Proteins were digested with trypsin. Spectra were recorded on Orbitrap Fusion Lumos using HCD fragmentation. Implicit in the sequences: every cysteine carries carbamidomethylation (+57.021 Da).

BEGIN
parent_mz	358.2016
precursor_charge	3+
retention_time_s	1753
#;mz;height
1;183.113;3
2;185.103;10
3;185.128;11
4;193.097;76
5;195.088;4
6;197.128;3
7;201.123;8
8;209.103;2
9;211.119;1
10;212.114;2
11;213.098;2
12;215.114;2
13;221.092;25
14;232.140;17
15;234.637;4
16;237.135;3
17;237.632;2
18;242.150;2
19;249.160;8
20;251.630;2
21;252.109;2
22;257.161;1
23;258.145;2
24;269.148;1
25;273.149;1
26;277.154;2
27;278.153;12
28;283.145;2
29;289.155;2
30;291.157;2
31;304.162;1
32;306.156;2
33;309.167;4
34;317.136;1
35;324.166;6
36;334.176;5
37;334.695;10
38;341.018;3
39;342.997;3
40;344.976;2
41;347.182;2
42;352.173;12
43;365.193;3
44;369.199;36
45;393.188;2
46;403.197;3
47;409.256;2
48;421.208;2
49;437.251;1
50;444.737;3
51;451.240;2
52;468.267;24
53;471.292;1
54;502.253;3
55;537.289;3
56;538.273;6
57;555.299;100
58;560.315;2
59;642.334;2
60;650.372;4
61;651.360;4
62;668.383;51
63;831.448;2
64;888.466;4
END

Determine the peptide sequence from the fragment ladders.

Precursor at m/z 358.2016 and 3+, hence neutral mass 1071.583 Da.

Reading from the C-terminal end, the y series starts at water plus a proton (19.018):
y2 232.140: +213.122 = a gap that could be G + R, or N + V
y3 369.199: +137.059 = H
y4 468.267: +99.068 = V
y5 555.299: +87.032 = S
y6 668.383: +113.084 = L/I
y7 831.448: +163.065 = Y
y8 888.466: +57.018 = G
Last y ion to whole peptide (MH+): 184.12 = a gap that could be A + L/I

For the b series, read from the N-terminus and start from a proton (1.007):
b2 185.128: +184.121 = a gap that could be A + L/I
b3 242.150: +57.022 = G

So far the sequence reads [184.121 Da]GYLSVH[213.122 Da], with masses in place of the unread parts. L stands for leucine or isoleucine, which have the same mass.

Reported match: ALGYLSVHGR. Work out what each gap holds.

AL accounts for the 184.121 gap (calc. 184.121).
GR accounts for the 213.122 gap (calc. 213.123).
The peptide's calculated mass is 1071.583 Da.

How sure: confident
Identified fragments:
555.30	y5
193.10	int(GY-CO)
668.38	y6
369.20	y3
221.09	int(GY)
468.27	y4
232.14	y2
278.15	y5++
352.17	y3-NH3
185.13	b2
185.10	y3++
334.70	y6++
201.12	int(LS)
249.16	int(YL-CO)
538.27	y5-NH3
324.17	int(SVH)
334.18	int(LGY)
888.47	y8
234.64	y4++
650.37	y6-H2O
195.09	int(HG)
651.36	y6-NH3
237.14	int(VH)
444.74	y8++
537.29	y5-H2O
183.11	int(LS-H2O)
277.15	int(YL)
306.16	int(SVH-H2O)
831.45	y7
421.21	int(GYLS)
451.24	y4-NH3
215.11	y2-NH3
242.15	b3
269.15	y5-H2O++
437.25	int(LSVH)